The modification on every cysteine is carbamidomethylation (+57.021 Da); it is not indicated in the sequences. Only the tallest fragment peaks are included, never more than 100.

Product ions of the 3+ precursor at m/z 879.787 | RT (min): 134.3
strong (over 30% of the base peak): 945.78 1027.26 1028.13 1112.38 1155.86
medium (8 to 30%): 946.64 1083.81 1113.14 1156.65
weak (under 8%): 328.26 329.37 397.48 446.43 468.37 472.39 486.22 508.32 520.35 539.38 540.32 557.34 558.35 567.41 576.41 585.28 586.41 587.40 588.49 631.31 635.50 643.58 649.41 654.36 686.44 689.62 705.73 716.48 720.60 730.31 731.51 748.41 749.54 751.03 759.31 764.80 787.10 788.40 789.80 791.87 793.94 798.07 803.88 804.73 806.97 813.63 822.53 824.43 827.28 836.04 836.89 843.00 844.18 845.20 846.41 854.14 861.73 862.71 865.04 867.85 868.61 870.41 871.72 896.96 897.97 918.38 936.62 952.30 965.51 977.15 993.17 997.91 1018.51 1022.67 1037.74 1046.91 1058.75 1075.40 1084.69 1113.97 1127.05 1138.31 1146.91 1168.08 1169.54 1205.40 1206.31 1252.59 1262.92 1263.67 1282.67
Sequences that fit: {"LDVSGIYPPIATPFNKDESIAFDK": "99%"}
Modified residues: none | Formula: C122H185N27O38 | Calculated monoisotopic mass: 2636.3374 Da | Intensity explained: 56% | Species: Magallana gigas | Precursor neutral mass: 2636.339 Da | Order taken from the database: P9-K24
Labelled peaks:
- 1027.26: y(18)^2+
- 945.78: y(17)^2+
- 1112.38: y(20)^2+
- 1155.86: y(21)^2+
- 1083.81: y(19)^2+
- 748.41: b(7)
- 1205.40: y(22)^2+
- 585.28: b(6)
- 730.31: b(7)-H2O
- 749.54: b(7) isotope
- 586.41: b(6) isotope
- 557.34: a(6)
- 1262.92: y(23)^2+
- 896.96: y(16)^2+
- 472.39: b(5)
- 731.51: b(7)-H2O isotope

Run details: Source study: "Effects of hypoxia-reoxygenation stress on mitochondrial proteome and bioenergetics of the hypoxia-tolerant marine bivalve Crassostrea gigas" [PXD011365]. The sample was sourced from Magallana gigas. Recorded for this sample: material: gill mitochondria; extract: phosphoprotein-enriched mitochondrial proteins. The protease used was trypsin. Fragmentation type: CID. Fragment m/z values are accurate only to about 0.5.